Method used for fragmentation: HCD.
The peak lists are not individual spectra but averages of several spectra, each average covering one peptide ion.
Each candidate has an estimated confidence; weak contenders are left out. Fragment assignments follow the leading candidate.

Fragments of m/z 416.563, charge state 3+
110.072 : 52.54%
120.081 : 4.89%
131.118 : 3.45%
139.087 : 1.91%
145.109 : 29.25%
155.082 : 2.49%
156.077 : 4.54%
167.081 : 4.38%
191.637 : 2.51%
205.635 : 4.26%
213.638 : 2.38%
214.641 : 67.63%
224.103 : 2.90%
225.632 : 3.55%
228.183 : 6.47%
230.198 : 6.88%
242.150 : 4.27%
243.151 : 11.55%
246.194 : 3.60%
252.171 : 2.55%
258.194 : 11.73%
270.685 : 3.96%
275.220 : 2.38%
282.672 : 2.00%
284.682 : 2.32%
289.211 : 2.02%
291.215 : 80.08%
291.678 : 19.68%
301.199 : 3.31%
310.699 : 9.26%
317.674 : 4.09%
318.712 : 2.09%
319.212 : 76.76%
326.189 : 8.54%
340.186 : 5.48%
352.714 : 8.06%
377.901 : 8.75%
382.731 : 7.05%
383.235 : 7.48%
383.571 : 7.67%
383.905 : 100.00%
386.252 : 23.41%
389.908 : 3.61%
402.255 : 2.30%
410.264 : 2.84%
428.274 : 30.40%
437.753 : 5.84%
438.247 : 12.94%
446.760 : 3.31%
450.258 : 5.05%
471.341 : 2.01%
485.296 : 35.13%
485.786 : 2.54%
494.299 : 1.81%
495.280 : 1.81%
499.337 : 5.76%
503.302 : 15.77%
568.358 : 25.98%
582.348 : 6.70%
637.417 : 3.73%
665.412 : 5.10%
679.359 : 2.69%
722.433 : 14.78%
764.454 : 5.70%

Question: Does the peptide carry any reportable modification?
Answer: Yes, namely an iTRAQ 4-plex tag on the N-terminus, phosphorylation on S4 and an iTRAQ 4-plex tag on K8.

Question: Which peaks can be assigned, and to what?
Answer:
  291.215 y(1) +K(itraq4)
  428.274 y(2) +H
  214.641 y(2)++
  485.296 y(3) +G
  243.151 y(3)++
  582.348 y(4) +P
  291.678 y(4)++
  258.194 b(1) +(itraq4)-L
  386.252 b(2) +Q
  499.337 b(3) +L
  410.264 y(2)-H2O
  326.189 y(5)-H3PO4++
  764.454 y(6)-H3PO4
  382.731 y(6)-H3PO4++
  446.760 y(7)-H3PO4++
  568.358 b(4)-H3PO4
  665.412 b(5)-H3PO4
  722.433 b(6)-H3PO4
  230.198 a(1)
  471.341 a(3)
  383.905 prec-H3PO4+++
  155.082 internal PG
  242.150 internal QL
  110.072 immonium H
  145.109 whole tag

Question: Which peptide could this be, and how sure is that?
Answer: (itraq4)-LQLS(ph)PGHK(itraq4), high

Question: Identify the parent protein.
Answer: Neutrophil cytosol factor 2 (Ncf2, O70145), residues 329 to 336.

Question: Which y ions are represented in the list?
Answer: y1, y2, y3 and y4.

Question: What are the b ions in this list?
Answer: b1, b2 and b3.